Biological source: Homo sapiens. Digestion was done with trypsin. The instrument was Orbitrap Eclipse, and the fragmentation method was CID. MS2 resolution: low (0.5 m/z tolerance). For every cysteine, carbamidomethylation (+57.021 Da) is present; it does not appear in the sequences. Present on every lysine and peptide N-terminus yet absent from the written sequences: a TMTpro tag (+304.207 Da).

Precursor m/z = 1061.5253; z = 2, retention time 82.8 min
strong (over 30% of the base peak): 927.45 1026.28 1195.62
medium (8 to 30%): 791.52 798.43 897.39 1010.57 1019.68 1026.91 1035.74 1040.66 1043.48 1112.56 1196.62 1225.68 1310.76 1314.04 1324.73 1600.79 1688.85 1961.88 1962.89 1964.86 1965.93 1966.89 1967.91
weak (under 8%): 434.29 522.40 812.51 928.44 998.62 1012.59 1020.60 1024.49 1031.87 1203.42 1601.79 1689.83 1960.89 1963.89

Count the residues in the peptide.
15 residues long.

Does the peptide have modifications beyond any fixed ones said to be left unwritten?
The answer is no.

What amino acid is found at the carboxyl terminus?
Arginine (R)

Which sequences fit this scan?
* ESYQDANLVFEEFAR [99%]

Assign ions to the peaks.
| m/z | ion |
|---|---|
| 522.40 | y4 |
| 798.43 | y6 |
| 897.39 | y7 |
| 1010.57 | y8 |
| 1195.62 | y10 |
| 1310.76 | y11 |
| 1688.85 | y14 |
| 434.29 | b1 |
| 812.51 | b4 |
| 927.45 | b5 |
| 998.62 | b6 |
| 1112.56 | b7 |
| 1225.68 | b8 |
| 1324.73 | b9 |
| 1600.79 | b11 |
| 928.44 | b5+i |
| 1196.62 | y10+i |
| 1689.83 | y14+i |